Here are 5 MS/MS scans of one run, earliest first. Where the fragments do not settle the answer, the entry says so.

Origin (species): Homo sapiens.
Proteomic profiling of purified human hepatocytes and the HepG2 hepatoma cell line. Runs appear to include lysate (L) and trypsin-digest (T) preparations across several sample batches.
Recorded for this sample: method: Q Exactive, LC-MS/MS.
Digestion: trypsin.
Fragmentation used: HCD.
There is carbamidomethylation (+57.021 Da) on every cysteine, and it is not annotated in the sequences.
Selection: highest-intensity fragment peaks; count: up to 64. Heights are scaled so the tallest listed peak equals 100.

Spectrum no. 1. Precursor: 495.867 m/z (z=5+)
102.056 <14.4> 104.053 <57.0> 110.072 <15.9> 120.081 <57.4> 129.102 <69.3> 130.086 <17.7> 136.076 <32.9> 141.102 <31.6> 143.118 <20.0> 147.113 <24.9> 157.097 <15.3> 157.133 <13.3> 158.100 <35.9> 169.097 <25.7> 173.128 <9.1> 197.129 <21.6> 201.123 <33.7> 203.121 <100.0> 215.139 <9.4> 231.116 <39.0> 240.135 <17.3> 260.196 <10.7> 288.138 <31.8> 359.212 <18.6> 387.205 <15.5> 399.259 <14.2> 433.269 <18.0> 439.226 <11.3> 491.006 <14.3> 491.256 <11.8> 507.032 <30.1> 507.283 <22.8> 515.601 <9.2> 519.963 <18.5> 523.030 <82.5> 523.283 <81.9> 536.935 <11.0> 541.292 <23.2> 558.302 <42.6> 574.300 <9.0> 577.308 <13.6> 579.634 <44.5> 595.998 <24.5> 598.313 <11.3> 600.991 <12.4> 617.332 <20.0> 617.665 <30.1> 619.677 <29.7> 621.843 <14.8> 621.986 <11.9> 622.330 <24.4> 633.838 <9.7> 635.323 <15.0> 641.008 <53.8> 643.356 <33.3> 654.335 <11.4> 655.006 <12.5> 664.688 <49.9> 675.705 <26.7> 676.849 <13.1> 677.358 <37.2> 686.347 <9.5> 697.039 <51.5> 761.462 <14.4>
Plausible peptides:
1. MVGVPAALDMM[Oxidation]LTGRSIRADRAK (50%)
2. MVGVPAALDM[Oxidation]MLTGRSIRADRAK (40%)
Matched peaks (first sequence):
102.056 <14.4> [unassigned] 104.053 <57.0> [Imm-M] 110.072 <15.9> [unassigned] 120.081 <57.4> [unassigned] 129.102 <69.3> [y_1-H2O] 130.086 <17.7> [y_1-NH3] 136.076 <32.9> [unassigned] 141.102 <31.6> [unassigned] 143.118 <20.0> [unassigned] 147.113 <24.9> [y_1] 157.097 <15.3> [unassigned] 157.133 <13.3> [unassigned] 158.100 <35.9> [unassigned] 169.097 <25.7> [unassigned] 173.128 <9.1> [unassigned] 197.129 <21.6> [unassigned] 201.123 <33.7> [y_2-NH3] 203.121 <100.0> [a_2] 215.139 <9.4> [unassigned] 231.116 <39.0> [b_2] 240.135 <17.3> [int(PAA)] 260.196 <10.7> [unassigned] 288.138 <31.8> [b_3] 359.212 <18.6> [a_4] 387.205 <15.5> [b_4] 399.259 <14.2> [unassigned] 433.269 <18.0> [unassigned] 439.226 <11.3> [unassigned] 491.006 <14.3> [unassigned] 491.256 <11.8> [unassigned] 507.032 <30.1> [unassigned] 507.283 <22.8> [unassigned] 515.601 <9.2> [unassigned] 519.963 <18.5> [unassigned] 523.030 <82.5> [unassigned] 523.283 <81.9> [unassigned] 536.935 <11.0> [unassigned] 541.292 <23.2> [y_14^3] 558.302 <42.6> [unassigned] 574.300 <9.0> [unassigned] 577.308 <13.6> [unassigned] 579.634 <44.5> [y_15^3] 595.998 <24.5> [unassigned] 598.313 <11.3> [unassigned] 600.991 <12.4> [unassigned] 617.332 <20.0> [y_16^3] 617.665 <30.1> [y_16^3 isotope] 619.677 <29.7> [unassigned] 621.843 <14.8> [unassigned] 621.986 <11.9> [unassigned] 622.330 <24.4> [unassigned] 633.838 <9.7> [unassigned] 635.323 <15.0> [unassigned] 641.008 <53.8> [y_17^3] 643.356 <33.3> [unassigned] 654.335 <11.4> [unassigned] 655.006 <12.5> [unassigned] 664.688 <49.9> [y_18^3] 675.705 <26.7> [unassigned] 676.849 <13.1> [unassigned] 677.358 <37.2> [unassigned] 686.347 <9.5> [unassigned] 697.039 <51.5> [y_19^3] 761.462 <14.4> [unassigned]

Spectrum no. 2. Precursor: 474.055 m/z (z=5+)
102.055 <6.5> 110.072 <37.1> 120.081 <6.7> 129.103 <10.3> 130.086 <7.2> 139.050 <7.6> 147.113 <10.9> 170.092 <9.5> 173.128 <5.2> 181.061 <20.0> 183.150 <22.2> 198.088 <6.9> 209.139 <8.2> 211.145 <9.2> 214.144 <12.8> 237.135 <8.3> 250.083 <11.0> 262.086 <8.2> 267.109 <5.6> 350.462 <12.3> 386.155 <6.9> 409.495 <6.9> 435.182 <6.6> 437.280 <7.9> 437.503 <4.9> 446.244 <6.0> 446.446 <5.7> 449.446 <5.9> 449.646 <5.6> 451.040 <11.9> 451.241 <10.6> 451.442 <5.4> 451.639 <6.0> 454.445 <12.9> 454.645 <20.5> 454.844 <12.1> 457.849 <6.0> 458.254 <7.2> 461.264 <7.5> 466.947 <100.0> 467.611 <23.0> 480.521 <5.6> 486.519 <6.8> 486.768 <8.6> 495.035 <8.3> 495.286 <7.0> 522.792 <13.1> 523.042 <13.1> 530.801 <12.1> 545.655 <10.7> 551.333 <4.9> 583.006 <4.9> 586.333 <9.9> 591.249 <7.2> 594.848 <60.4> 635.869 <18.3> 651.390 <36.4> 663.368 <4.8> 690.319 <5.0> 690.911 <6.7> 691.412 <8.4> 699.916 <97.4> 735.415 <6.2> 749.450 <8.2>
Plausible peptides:
1. NM[Oxidation]QNVEHVPLSLDRAMRLVK (90%)
Molecular formula: C100H172N32O30S2
Matched peaks:
102.055 <6.5> [Imm-E] 110.072 <37.1> [Imm-H] 120.081 <6.7> [unassigned] 129.103 <10.3> [y_1-H2O] 130.086 <7.2> [y_1-NH3] 139.050 <7.6> [unassigned] 147.113 <10.9> [y_1] 170.092 <9.5> [unassigned] 173.128 <5.2> [unassigned] 181.061 <20.0> [unassigned] 183.150 <22.2> [int(PL-CO)] 198.088 <6.9> [b_2-CH4SO] 209.139 <8.2> [int(HV-CO)] 211.145 <9.2> [int(PL)] 214.144 <12.8> [unassigned] 237.135 <8.3> [int(HV)] 250.083 <11.0> [unassigned] 262.086 <8.2> [b_2] 267.109 <5.6> [int(EH)] 350.462 <12.3> [unassigned] 386.155 <6.9> [unassigned] 409.495 <6.9> [unassigned] 435.182 <6.6> [b_7^2] 437.280 <7.9> [y_7^2] 437.503 <4.9> [unassigned] 446.244 <6.0> [unassigned] 446.446 <5.7> [unassigned] 449.446 <5.9> [unassigned] 449.646 <5.6> [unassigned] 451.040 <11.9> [unassigned] 451.241 <10.6> [unassigned] 451.442 <5.4> [unassigned] 451.639 <6.0> [unassigned] 454.445 <12.9> [unassigned] 454.645 <20.5> [unassigned] 454.844 <12.1> [unassigned] 457.849 <6.0> [unassigned] 458.254 <7.2> [unassigned] 461.264 <7.5> [unassigned] 466.947 <100.0> [y_12^3] 467.611 <23.0> [unassigned] 480.521 <5.6> [unassigned] 486.519 <6.8> [unassigned] 486.768 <8.6> [unassigned] 495.035 <8.3> [unassigned] 495.286 <7.0> [unassigned] 522.792 <13.1> [unassigned] 523.042 <13.1> [unassigned] 530.801 <12.1> [unassigned] 545.655 <10.7> [y_14^3] 551.333 <4.9> [y_9^2] 583.006 <4.9> [unassigned] 586.333 <9.9> [y_10-NH3^2] 591.249 <7.2> [unassigned] 594.848 <60.4> [y_10^2] 635.869 <18.3> [unassigned] 651.390 <36.4> [y_11^2] 663.368 <4.8> [unassigned] 690.319 <5.0> [unassigned] 690.911 <6.7> [y_12-H2O^2] 691.412 <8.4> [y_12-H2O^2 isotope] 699.916 <97.4> [y_12^2] 735.415 <6.2> [unassigned] 749.450 <8.2> [y_13^2]

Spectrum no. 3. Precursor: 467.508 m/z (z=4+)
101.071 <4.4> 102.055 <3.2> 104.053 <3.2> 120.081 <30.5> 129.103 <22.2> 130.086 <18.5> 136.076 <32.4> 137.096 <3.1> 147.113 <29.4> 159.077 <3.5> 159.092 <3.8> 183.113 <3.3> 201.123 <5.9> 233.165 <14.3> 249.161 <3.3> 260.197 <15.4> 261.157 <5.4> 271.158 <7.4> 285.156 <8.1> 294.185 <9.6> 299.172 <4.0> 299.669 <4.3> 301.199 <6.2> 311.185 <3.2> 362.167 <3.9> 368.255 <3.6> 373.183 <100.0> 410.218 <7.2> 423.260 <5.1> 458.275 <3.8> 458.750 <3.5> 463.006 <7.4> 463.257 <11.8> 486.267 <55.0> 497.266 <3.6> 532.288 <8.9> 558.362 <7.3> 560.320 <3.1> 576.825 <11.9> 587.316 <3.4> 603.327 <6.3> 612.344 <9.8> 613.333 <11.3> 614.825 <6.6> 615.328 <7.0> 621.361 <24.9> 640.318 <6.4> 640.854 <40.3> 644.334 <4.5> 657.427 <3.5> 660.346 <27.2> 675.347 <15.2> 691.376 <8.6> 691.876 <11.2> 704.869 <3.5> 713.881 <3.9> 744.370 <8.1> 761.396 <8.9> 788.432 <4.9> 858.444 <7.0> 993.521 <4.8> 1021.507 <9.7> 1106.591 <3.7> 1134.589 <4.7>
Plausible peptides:
1. RTDLTGAFRLDPTYLK (99%)
Molecular formula: C84H135N23O25
Matched peaks:
101.071 <4.4> [unassigned] 102.055 <3.2> [unassigned] 104.053 <3.2> [unassigned] 120.081 <30.5> [Imm-F] 129.103 <22.2> [y_1-H2O] 130.086 <18.5> [y_1-NH3] 136.076 <32.4> [Imm-Y] 137.096 <3.1> [unassigned] 147.113 <29.4> [y_1] 159.077 <3.5> [int(TG)] 159.092 <3.8> [unassigned] 183.113 <3.3> [unassigned] 201.123 <5.9> [unassigned] 233.165 <14.3> [unassigned] 249.161 <3.3> [unassigned] 260.197 <15.4> [y_2] 261.157 <5.4> [unassigned] 271.158 <7.4> [unassigned] 285.156 <8.1> [b_5-H2O^2] 294.185 <9.6> [unassigned] 299.172 <4.0> [unassigned] 299.669 <4.3> [unassigned] 301.199 <6.2> [unassigned] 311.185 <3.2> [y_5^2] 362.167 <3.9> [unassigned] 368.255 <3.6> [unassigned] 373.183 <100.0> [b_3] 410.218 <7.2> [unassigned] 423.260 <5.1> [y_3] 458.275 <3.8> [a_4] 458.750 <3.5> [unassigned] 463.006 <7.4> [prec-H2O^4] 463.257 <11.8> [prec-H2O^4 isotope] 486.267 <55.0> [b_4] 497.266 <3.6> [unassigned] 532.288 <8.9> [int(FRLD)] 558.362 <7.3> [unassigned] 560.320 <3.1> [unassigned] 576.825 <11.9> [y_9^2] 587.316 <3.4> [b_5] 603.327 <6.3> [unassigned] 612.344 <9.8> [y_10^2] 613.333 <11.3> [unassigned] 614.825 <6.6> [b_11-H2O^2] 615.328 <7.0> [b_11-H2O^2 isotope] 621.361 <24.9> [y_5] 640.318 <6.4> [unassigned] 640.854 <40.3> [y_11^2] 644.334 <4.5> [b_6] 657.427 <3.5> [unassigned] 660.346 <27.2> [unassigned] 675.347 <15.2> [unassigned] 691.376 <8.6> [y_12^2] 691.876 <11.2> [y_12^2 isotope] 704.869 <3.5> [unassigned] 713.881 <3.9> [b_13-H2O^2] 744.370 <8.1> [unassigned] 761.396 <8.9> [unassigned] 788.432 <4.9> [unassigned] 858.444 <7.0> [unassigned] 993.521 <4.8> [unassigned] 1021.507 <9.7> [unassigned] 1106.591 <3.7> [unassigned] 1134.589 <4.7> [unassigned]

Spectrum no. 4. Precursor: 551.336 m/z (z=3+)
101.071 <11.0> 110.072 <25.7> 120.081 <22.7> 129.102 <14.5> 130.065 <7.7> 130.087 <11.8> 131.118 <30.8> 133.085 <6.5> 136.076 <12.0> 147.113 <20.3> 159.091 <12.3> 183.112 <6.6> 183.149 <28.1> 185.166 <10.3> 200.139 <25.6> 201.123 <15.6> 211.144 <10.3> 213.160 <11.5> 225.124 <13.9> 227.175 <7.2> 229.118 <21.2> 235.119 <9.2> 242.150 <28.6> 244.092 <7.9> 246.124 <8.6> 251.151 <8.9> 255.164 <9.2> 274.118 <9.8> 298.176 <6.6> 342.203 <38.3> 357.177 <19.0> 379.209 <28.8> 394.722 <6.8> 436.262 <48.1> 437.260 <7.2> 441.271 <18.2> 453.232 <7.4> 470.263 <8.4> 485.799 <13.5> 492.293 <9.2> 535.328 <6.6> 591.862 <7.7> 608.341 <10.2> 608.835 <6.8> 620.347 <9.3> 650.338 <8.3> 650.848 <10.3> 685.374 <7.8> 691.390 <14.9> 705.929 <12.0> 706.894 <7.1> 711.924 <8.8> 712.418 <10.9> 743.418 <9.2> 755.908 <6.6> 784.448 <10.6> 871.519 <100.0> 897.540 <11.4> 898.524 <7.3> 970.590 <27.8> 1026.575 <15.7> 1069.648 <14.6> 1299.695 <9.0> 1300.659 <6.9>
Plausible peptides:
1. LQDLLVVPMQRVLK (99%)
Molecular formula: C75H134N20O19S
Matched peaks:
101.071 <11.0> [Imm-Q] 110.072 <25.7> [unassigned] 120.081 <22.7> [unassigned] 129.102 <14.5> [y_1-H2O] 130.065 <7.7> [unassigned] 130.087 <11.8> [y_1-NH3] 131.118 <30.8> [unassigned] 133.085 <6.5> [unassigned] 136.076 <12.0> [unassigned] 147.113 <20.3> [y_1] 159.091 <12.3> [unassigned] 183.112 <6.6> [unassigned] 183.149 <28.1> [unassigned] 185.166 <10.3> [unassigned] 200.139 <25.6> [unassigned] 201.123 <15.6> [unassigned] 211.144 <10.3> [unassigned] 213.160 <11.5> [unassigned] 225.124 <13.9> [b_2-NH3] 227.175 <7.2> [unassigned] 229.118 <21.2> [unassigned] 235.119 <9.2> [unassigned] 242.150 <28.6> [b_2] 244.092 <7.9> [unassigned] 246.124 <8.6> [unassigned] 251.151 <8.9> [unassigned] 255.164 <9.2> [unassigned] 274.118 <9.8> [unassigned] 298.176 <6.6> [unassigned] 342.203 <38.3> [int(DLL)] 357.177 <19.0> [b_3] 379.209 <28.8> [unassigned] 394.722 <6.8> [unassigned] 436.262 <48.1> [y_7^2] 437.260 <7.2> [unassigned] 441.271 <18.2> [int(DLLV)] 453.232 <7.4> [b_4-NH3] 470.263 <8.4> [b_4] 485.799 <13.5> [y_8^2] 492.293 <9.2> [unassigned] 535.328 <6.6> [y_9^2] 591.862 <7.7> [unassigned] 608.341 <10.2> [unassigned] 608.835 <6.8> [unassigned] 620.347 <9.3> [unassigned] 650.338 <8.3> [unassigned] 650.848 <10.3> [unassigned] 685.374 <7.8> [unassigned] 691.390 <14.9> [unassigned] 705.929 <12.0> [y_12^2] 706.894 <7.1> [unassigned] 711.924 <8.8> [unassigned] 712.418 <10.9> [unassigned] 743.418 <9.2> [unassigned] 755.908 <6.6> [unassigned] 784.448 <10.6> [unassigned] 871.519 <100.0> [y_7] 897.540 <11.4> [unassigned] 898.524 <7.3> [unassigned] 970.590 <27.8> [y_8] 1026.575 <15.7> [unassigned] 1069.648 <14.6> [y_9] 1299.695 <9.0> [unassigned] 1300.659 <6.9> [unassigned]

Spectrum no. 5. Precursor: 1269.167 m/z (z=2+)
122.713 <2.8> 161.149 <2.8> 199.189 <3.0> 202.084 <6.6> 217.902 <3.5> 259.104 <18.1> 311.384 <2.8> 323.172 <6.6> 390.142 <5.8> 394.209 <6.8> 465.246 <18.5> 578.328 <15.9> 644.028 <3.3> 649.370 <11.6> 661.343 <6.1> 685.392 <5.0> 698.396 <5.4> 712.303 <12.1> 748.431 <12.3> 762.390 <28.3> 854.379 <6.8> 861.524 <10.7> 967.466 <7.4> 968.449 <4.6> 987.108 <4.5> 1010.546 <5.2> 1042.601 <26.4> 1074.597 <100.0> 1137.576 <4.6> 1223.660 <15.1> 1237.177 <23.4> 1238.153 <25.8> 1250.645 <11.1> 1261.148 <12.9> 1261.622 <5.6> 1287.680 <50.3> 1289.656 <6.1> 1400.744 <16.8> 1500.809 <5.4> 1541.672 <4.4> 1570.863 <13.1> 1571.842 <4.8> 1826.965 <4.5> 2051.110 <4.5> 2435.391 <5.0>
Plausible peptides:
1. NSGMPPGAAAIAVLPVTLDTPM[Oxidation]NRK (90%)
Molecular formula: C109H185N31O34S2
Matched peaks:
122.713 <2.8> [unassigned] 161.149 <2.8> [unassigned] 199.189 <3.0> [unassigned] 202.084 <6.6> [b_2] 217.902 <3.5> [unassigned] 259.104 <18.1> [b_3] 311.384 <2.8> [unassigned] 323.172 <6.6> [int(PPGA)] 390.142 <5.8> [b_4] 394.209 <6.8> [int(PPGAA)] 465.246 <18.5> [int(PPGAAA)] 578.328 <15.9> [unassigned] 644.028 <3.3> [unassigned] 649.370 <11.6> [unassigned] 661.343 <6.1> [y_5] 685.392 <5.0> [unassigned] 698.396 <5.4> [y_6-CH4SO] 712.303 <12.1> [b_8] 748.431 <12.3> [unassigned] 762.390 <28.3> [y_6] 854.379 <6.8> [b_10] 861.524 <10.7> [unassigned] 967.466 <7.4> [b_11] 968.449 <4.6> [unassigned] 987.108 <4.5> [unassigned] 1010.546 <5.2> [unassigned] 1042.601 <26.4> [unassigned] 1074.597 <100.0> [y_21^2] 1137.576 <4.6> [b_13] 1223.660 <15.1> [unassigned] 1237.177 <23.4> [unassigned] 1238.153 <25.8> [unassigned] 1250.645 <11.1> [b_14] 1261.148 <12.9> [unassigned] 1261.622 <5.6> [unassigned] 1287.680 <50.3> [y_11] 1289.656 <6.1> [unassigned] 1400.744 <16.8> [y_12] 1500.809 <5.4> [unassigned] 1541.672 <4.4> [unassigned] 1570.863 <13.1> [y_14] 1571.842 <4.8> [unassigned] 1826.965 <4.5> [unassigned] 2051.110 <4.5> [y_20] 2435.391 <5.0> [unassigned]